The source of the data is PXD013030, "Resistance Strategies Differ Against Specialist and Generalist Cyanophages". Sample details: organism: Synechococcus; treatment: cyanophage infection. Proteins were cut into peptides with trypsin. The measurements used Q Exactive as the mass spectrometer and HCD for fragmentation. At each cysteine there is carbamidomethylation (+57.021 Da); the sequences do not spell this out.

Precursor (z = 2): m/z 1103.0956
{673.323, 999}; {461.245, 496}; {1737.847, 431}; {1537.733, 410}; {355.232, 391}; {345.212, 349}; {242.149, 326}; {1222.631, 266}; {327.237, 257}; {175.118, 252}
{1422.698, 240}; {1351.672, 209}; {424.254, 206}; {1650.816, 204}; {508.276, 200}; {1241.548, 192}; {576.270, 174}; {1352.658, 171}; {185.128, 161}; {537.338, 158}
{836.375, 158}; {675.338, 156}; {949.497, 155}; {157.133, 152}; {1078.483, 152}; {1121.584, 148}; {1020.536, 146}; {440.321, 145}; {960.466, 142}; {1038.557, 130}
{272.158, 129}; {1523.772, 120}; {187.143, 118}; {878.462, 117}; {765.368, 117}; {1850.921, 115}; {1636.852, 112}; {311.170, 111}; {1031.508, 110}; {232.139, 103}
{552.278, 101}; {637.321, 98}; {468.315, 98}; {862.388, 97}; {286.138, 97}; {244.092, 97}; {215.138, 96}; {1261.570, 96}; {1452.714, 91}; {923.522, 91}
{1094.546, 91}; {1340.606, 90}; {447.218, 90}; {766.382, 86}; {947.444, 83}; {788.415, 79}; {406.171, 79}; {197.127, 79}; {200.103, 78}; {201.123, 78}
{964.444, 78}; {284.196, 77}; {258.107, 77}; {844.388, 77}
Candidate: LAGLLSLDAETTAALQEYPTK
How sure: fairly high, 90%
Could also be: none found
Formula: C98H161N23O34
Share of listed intensity explained: 47%
Bonds covered: 17 of 20
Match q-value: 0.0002
Measured neutral mass: 2204.177 Da
Fragment annotation: a2 157.13 | b2 185.13 | internal-LS 201.12 | b3 242.15 | internal-QE 258.11 | internal-GLL 284.20 | a4 327.24 | y3 345.21 | b4 355.23 | a5 440.32 | b5 468.32 | y4 508.28 | b6-H2O 537.34 | y5 637.32 | y6 765.37 | y7 878.46 | y8 949.50 | y9 1020.54 | y10 1121.58 | y11 1222.63 | y12 1351.67 | y13 1422.70 | y14 1537.73 | y15 1650.82 | y16 1737.85 | y17 1850.92